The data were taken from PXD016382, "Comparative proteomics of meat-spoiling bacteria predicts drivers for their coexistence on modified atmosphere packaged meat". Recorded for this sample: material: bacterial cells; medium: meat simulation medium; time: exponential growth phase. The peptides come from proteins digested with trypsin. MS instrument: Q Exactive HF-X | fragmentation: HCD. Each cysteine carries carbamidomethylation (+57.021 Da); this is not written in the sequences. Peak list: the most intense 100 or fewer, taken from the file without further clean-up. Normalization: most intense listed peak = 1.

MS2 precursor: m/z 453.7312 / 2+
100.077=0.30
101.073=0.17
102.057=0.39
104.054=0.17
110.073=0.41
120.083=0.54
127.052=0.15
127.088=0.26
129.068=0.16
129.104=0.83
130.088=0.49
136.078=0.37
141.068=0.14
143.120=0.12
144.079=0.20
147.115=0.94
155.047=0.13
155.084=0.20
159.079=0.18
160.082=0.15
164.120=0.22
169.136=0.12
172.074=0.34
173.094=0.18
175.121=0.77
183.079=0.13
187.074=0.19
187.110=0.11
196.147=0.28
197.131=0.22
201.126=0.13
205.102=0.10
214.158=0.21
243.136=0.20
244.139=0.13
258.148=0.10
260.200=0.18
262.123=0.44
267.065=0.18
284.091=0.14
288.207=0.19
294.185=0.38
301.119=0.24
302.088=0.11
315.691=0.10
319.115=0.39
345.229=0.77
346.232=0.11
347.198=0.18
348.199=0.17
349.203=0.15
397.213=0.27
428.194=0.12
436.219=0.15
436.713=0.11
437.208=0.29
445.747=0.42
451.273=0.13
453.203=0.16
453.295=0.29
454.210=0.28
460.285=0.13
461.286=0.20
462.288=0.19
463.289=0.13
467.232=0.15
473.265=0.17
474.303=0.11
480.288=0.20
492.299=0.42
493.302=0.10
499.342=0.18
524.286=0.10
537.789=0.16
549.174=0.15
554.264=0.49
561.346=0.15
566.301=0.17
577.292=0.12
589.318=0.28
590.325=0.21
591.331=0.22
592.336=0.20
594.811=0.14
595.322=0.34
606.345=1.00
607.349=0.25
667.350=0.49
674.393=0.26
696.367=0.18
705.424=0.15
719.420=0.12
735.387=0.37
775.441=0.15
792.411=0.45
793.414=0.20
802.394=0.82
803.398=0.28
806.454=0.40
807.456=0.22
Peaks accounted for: 606.345: y5, 345.229: y3, 175.121: y1, 120.083: immonium F, 792.411: y7, 492.299: y4, 102.057: immonium E, 735.387: y6, 172.074: b2, 589.318: y5-17, 607.349: y5 M+1, 301.119: b3, 590.325: y5-17 M+1, 144.079: a2, 793.414: y7 M+1, 288.207: y2, 284.091: b3-17, 155.047: b2-17, 346.232: y3 M+1, 493.302: y4 M+1
Matches:
- NGENFGIR	high, 99%
Error: +13.6 ppm
Matched intensity: 28%
Order not fixed by the main ion series: none